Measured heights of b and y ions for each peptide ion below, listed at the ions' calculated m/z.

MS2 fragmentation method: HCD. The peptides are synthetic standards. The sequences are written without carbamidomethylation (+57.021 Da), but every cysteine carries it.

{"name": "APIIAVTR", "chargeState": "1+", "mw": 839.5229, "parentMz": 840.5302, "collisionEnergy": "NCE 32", "mz": [169.0972, 175.1190, 276.1666, 282.1812, 395.2653, 446.2722, 466.3024, 565.3708], "intensity": [258, 1000, 194, 822, 992, 182, 992, 572], "annotation": ["b2", "y1", "y2", "b3", "b4", "y4", "b5", "b6"]}

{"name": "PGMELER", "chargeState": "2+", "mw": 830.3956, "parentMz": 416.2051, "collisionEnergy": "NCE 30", "mz": [155.0815, 175.1190, 286.1220, 304.1616, 415.1646, 417.2456, 546.2882, 677.3287, 734.3502], "intensity": [213, 192, 34, 30, 29, 119, 162, 245, 1000], "annotation": ["b2", "y1", "b3", "y2", "b4", "y3", "y4", "y5", "y6"]}

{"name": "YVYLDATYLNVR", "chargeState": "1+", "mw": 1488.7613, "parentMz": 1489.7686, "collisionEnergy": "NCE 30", "mz": [175.1190, 263.1390, 274.1874, 388.2303, 426.2024, 501.3144, 654.3134, 664.3777, 826.3981, 836.4625, 951.4894], "intensity": [253, 67, 75, 53, 76, 67, 52, 39, 55, 1000, 34], "annotation": ["y1", "b2", "y2", "y3", "b3", "y4", "b5", "y5", "b7", "y7", "y8"]}

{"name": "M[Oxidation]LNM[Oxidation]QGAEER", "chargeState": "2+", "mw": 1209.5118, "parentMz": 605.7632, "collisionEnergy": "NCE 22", "mz": [175.1190, 261.1267, 304.1616, 375.1697, 418.6820, 433.2041, 475.7035, 504.2412, 522.2051, 532.2455, 561.2627, 650.2637, 689.3213, 707.2851, 778.3222, 836.3567, 907.3648, 950.3996, 1036.4073, 1063.4836], "intensity": [171, 591, 359, 178, 27, 294, 406, 133, 208, 57, 635, 254, 338, 48, 83, 395, 138, 1000, 88, 72], "annotation": ["y1", "b2", "y2", "b3", "y7²⁺", "y3", "y8²⁺", "y4", "b4", "y9²⁺", "y5", "b5", "y6", "b6", "b7", "y7", "b8", "y8", "b9", "y9"]}

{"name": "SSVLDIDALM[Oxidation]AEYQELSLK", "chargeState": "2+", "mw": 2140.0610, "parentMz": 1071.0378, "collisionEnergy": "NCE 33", "mz": [147.1128, 175.0713, 260.1969, 274.1397, 347.2289, 387.2238, 460.3130, 502.2508, 589.3555, 615.3348, 706.3605, 717.4141, 730.3618, 801.3989, 820.4160, 880.4775, 914.4829, 1009.5201, 1061.5183, 1080.5571, 1132.5554, 1227.5925, 1340.6766, 1411.7137, 1526.7407, 1639.8247, 1754.8517], "intensity": [278, 173, 197, 1000, 750, 361, 459, 982, 482, 213, 18, 361, 114, 231, 13, 655, 104, 516, 46, 884, 17, 769, 482, 340, 568, 102, 111], "annotation": ["y1", "b2", "y2", "b3", "y3", "b4", "y4", "b5", "y5", "b6", "y12²⁺", "y6", "b7", "b8", "y14²⁺", "y7", "b9", "y8", "b10", "y9", "b11", "y10", "y11", "y12", "y13", "y14", "y15"]}

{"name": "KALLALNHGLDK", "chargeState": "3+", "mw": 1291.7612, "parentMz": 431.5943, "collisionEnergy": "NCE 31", "mz": [147.1128, 200.1394, 262.1397, 285.1557, 313.2234, 342.1772, 375.2238, 398.7192, 426.3075, 432.2453, 434.2378, 459.7796, 490.7798, 497.3446, 516.3217, 547.3218, 569.3042, 573.8351, 582.8404, 610.4286, 683.3471, 724.4716, 796.4312, 867.4683, 980.5524], "intensity": [511, 132, 404, 283, 170, 157, 117, 214, 175, 1000, 492, 114, 550, 397, 25, 194, 659, 104, 243, 160, 617, 99, 497, 989, 427], "annotation": ["y1", "b2", "y2", "y5²⁺", "b3", "y6²⁺", "y3", "y7²⁺", "b4", "y4", "y8²⁺", "b9²⁺", "y9²⁺", "b5", "b10²⁺", "y10²⁺", "y5", "b11²⁺", "y11²⁺", "b6", "y6", "b7", "y7", "y8", "y9"]}

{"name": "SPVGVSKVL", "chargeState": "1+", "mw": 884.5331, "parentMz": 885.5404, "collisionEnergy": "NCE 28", "mz": [341.1819, 440.2504, 446.2973, 527.2824, 602.3872, 655.3774, 754.4457], "intensity": [121, 521, 180, 156, 183, 480, 1000], "annotation": ["b4", "b5", "y4", "b6", "y6", "b7", "b8"]}

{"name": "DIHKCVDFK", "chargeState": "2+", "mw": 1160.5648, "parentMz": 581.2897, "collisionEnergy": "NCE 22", "mz": [147.1128, 229.1183, 294.1812, 366.1772, 409.2082, 434.7027, 467.2342, 494.2722, 508.2369, 523.7762, 654.3028, 668.3073, 753.3712, 796.4022, 868.3982, 933.4611, 1015.4666], "intensity": [72, 20, 1000, 164, 39, 6, 557, 73, 33, 302, 20, 104, 44, 138, 588, 48, 58], "annotation": ["y1", "b2", "y2", "b3", "y3", "b7²⁺", "y7²⁺", "b4", "b8²⁺", "y8²⁺", "b5", "y5", "b6", "y6", "b7", "y7", "b8"]}

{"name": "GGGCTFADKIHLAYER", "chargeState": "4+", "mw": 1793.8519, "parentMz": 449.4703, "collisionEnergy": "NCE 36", "mz": [115.0502, 172.0717, 175.1190, 304.1616, 332.1023, 394.7061, 405.8875, 451.2481, 454.9103, 467.2249, 488.5929, 515.2957, 538.2620, 572.8091, 608.3276, 651.3461, 681.8619, 732.3857, 788.4050, 901.4890, 1029.5840, 1144.6110, 1215.6481], "intensity": [347, 57, 301, 58, 11, 237, 36, 56, 57, 342, 31, 199, 774, 196, 374, 670, 192, 75, 1000, 346, 59, 71, 50], "annotation": ["b2", "b3", "y1", "y2", "b4", "y6²⁺", "y10³⁺", "y7²⁺", "y11³⁺", "y3", "y12³⁺", "y8²⁺", "y4", "y9²⁺", "y10²⁺", "y5", "y11²⁺", "y12²⁺", "y6", "y7", "y8", "y9", "y10"]}

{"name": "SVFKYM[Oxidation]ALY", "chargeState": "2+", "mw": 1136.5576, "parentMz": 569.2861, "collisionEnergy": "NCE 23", "mz": [182.0812, 187.1077, 295.1652, 334.1761, 366.2024, 386.6885, 422.2071, 462.2711, 476.2359, 478.7491, 513.2377, 525.7701, 625.3344, 676.3011, 772.3698, 804.3961, 843.4069, 951.4645, 956.4910], "intensity": [599, 393, 135, 34, 15, 43, 389, 13, 53, 158, 7, 7, 14, 21, 88, 81, 1000, 673, 557], "annotation": ["y1", "b2", "y2", "b3", "y3", "b6²⁺", "b7²⁺", "b4", "y7²⁺", "b8²⁺", "y4", "y8²⁺", "b5", "y5", "b6", "y6", "b7", "y7", "b8"]}